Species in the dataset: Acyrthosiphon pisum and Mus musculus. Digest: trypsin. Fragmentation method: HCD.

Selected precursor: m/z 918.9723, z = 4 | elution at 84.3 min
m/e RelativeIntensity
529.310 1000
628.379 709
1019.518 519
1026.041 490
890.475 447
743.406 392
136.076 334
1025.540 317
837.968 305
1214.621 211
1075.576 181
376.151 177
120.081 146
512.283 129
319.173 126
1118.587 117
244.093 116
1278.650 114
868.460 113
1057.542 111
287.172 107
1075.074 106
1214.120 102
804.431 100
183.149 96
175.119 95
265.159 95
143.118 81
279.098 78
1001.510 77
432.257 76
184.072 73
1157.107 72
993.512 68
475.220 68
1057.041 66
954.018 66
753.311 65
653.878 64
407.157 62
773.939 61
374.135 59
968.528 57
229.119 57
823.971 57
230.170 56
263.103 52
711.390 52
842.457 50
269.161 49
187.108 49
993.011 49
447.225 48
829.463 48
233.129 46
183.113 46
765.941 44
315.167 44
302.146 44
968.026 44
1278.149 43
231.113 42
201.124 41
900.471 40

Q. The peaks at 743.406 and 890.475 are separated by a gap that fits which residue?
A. Between the peaks lies a gap of 147.069, matching phenylalanine (F), for which the residue mass is 147.068.

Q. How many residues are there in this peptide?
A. Its length is 29 residues.

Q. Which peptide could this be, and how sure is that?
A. GSGIQWDLRK(+304.21)TQPYDVYDQVEFDVPIGSR (confident)

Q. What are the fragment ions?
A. imm(F) 120.08, imm(Y) 136.08, y1 175.12, b3-H2O 184.07, int. DL-CO 201.12, int. DL 229.12, int. DQ 244.09, int. FD 263.10, y5^2 265.16, int. YD 279.10, a4 287.17, y3-NH3 302.15, b4 315.17, y3 319.17, int. PYD 376.15, int. YDQ 407.16, y4 432.26, int. PYDV 475.22, y5-NH3 512.28, y5 529.31, y6 628.38, y7 743.41, int. PYDVYD 753.31, b11^2 773.94, b12^2 837.97, y8 890.48, b14^2 968.03, b14^2 M+1 968.53, y9-H2O 1001.51, y9 1019.52, b15^2 1025.54, b15^2 M+1 1026.04, b16^2 1075.07, b16^2 M+1 1075.58, y10 1118.59, b18^2 1214.12, b18^2 M+1 1214.62, b19^2 1278.15, b19^2 M+1 1278.65

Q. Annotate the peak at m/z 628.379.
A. At m/z 628.379: y6, corresponding to the last 6 residues (VPIGSR), charge 1+.

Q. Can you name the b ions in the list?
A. b4, b11, b12, b14, b15, b16, b18 and b19.

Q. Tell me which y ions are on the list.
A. y1, y3, y4, y5, y6, y7, y8, y9 and y10.